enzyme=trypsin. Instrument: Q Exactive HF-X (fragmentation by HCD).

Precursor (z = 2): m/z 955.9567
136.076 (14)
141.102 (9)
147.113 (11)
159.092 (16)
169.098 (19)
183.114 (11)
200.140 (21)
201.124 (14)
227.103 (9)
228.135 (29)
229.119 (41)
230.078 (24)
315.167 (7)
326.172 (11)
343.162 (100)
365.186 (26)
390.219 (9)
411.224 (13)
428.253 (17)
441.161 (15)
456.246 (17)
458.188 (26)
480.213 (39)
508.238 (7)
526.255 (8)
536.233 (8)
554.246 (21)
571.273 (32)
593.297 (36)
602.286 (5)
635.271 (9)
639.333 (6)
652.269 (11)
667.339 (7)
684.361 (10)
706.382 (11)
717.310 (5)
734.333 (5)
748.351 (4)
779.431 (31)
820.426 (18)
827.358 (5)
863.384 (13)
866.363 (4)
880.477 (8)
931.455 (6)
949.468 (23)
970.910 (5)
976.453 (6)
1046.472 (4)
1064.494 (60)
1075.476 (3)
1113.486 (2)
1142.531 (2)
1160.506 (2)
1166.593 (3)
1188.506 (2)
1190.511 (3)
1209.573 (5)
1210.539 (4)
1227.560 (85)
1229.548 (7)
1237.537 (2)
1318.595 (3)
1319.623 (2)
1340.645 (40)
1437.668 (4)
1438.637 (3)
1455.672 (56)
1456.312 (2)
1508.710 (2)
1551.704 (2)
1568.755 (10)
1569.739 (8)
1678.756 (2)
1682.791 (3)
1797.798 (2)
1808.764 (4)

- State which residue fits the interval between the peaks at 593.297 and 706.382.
  A gap of 113.085 fits leucine or isoleucine (L/I), residue mass 113.084.

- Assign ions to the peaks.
  147.113: y1
365.186: y3
480.213: y4
593.297: y5
706.382: y6
820.426: y7
949.468: y8
1064.494: y9
1227.560: y10
1340.645: y11
1455.672: y12
1568.755: y13
1682.791: y14
229.119: b2
343.162: b3
456.246: b4
571.273: b5
684.361: b6
931.455: y8-H2O
1210.539: y10-NH3
1437.668: y12-H2O
1438.637: y12-NH3
554.246: b5-NH3
1188.506: b10-NH3
201.124: a2
315.167: a3
428.253: a4
200.140: NL-CO internal
228.135: NL internal
230.078: DN internal
458.188: DNLD internal
136.076: immonium Y

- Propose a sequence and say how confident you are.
    IDNLDLYDENIIDSMK - 0.99

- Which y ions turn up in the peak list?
  y1, y3, y4, y5, y6, y7, y8, y9, y10, y11, y12, y13 and y14.

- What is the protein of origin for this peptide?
  Lysine-rich membrane-associated PHISTb protein (PF3D7_0532400, Q8I3F0), residues 169 to 184.